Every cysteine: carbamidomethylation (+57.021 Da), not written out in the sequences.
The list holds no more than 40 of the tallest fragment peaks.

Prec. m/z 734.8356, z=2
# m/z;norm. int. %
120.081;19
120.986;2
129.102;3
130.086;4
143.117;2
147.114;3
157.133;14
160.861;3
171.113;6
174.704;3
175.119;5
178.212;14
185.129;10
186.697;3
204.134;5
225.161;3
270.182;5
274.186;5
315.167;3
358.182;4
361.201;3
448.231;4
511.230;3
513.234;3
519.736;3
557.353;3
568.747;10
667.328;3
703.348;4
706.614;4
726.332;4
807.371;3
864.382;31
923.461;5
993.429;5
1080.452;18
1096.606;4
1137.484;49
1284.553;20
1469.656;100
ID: ALFGSEGTEESWR [99%]
Matched intensity: 47%
Cleavages seen: 9 of 12
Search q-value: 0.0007
Precursor neutral mass: 1467.657 Da
Order not shown by the fragments: A1-L2, T8-E10
Peak annotations: y(1) (175.119); y(2) (361.201); y(3) (448.231); y(6) (807.371); y(7) (864.382); y(8) (993.429); y(9) (1080.452); y(10) (1137.484); y(11) (1284.553); b(2) (185.129); a(2) (157.133); precursor-NH3^2 (726.332); immonium F (120.081)

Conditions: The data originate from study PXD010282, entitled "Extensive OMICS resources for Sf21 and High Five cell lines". Species in the dataset: Spodoptera frugiperda and Trichoplusia ni. Proteolysis: trypsin. Note that fragments of known charge are reported as if singly charged.